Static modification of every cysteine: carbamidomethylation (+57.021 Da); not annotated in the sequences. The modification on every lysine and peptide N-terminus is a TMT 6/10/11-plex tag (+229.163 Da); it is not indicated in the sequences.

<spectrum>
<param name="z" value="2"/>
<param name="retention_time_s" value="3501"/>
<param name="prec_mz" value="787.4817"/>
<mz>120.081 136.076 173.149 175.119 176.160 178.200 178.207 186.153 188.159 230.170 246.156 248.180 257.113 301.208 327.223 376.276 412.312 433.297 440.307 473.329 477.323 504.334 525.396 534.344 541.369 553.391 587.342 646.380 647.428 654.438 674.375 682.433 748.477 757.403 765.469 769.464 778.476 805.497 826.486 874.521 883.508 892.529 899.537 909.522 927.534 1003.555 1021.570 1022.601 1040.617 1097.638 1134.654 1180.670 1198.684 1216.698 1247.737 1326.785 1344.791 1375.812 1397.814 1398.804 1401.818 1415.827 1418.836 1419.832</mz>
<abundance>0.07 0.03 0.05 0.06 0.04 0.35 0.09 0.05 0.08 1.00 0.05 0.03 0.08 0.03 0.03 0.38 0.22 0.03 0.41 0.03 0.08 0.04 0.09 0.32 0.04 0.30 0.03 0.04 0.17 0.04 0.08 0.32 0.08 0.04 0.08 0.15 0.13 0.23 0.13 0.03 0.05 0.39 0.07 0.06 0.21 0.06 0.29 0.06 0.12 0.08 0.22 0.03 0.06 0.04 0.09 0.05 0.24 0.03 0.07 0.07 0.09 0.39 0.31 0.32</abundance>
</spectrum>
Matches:
* PLLESGTLGTK - very strong
Monoisotopic mass: 1572.9493 Da | Precursor mass error: -0.3 ppm | Cleavages seen: 10 of 10 | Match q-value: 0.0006 | Stretches of unproven order: none
Peak assignments: 376.276 [y1 +K] | 477.323 [y2 +T] | 534.344 [y3 +G] | 647.428 [y4 +L] | 748.477 [y5 +T] | 805.497 [y6 +G] | 892.529 [y7 +S] | 1021.570 [y8 +E] | 1134.654 [y9 +L] | 1247.737 [y10 +L] | 327.223 [b1 +P] | 440.307 [b2 +L] | 553.391 [b3 +L] | 682.433 [b4 +E] | 769.464 [b5 +S] | 826.486 [b6 +G] | 927.534 [b7 +T] | 1040.617 [b8 +L] | 1097.638 [b9 +G] | 1198.684 [b10 +T] | 874.521 [y7-H2O] | 1003.555 [y8-H2O] | 909.522 [b7-H2O] | 1022.601 [b8-H2O] | 1180.670 [b10-H2O] | 412.312 [a2] | 525.396 [a3] | 654.438 [a4] | 899.537 [a7] | 778.476 [prec-H2O²⁺] | 230.170 [tag ion]

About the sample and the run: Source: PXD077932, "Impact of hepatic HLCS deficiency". Origin (species): Mus musculus. Experimental condition: run type: fraction series; material: liver; genotype: Hlcs floxed; time: 24 h fasted; tmt mix: eGFP-injected control and iCre-injected Hlcs liver knockout; fraction: 11. Digestion was done with trypsin. Mass spectrometer: Orbitrap Fusion Lumos. Fragmentation method: HCD.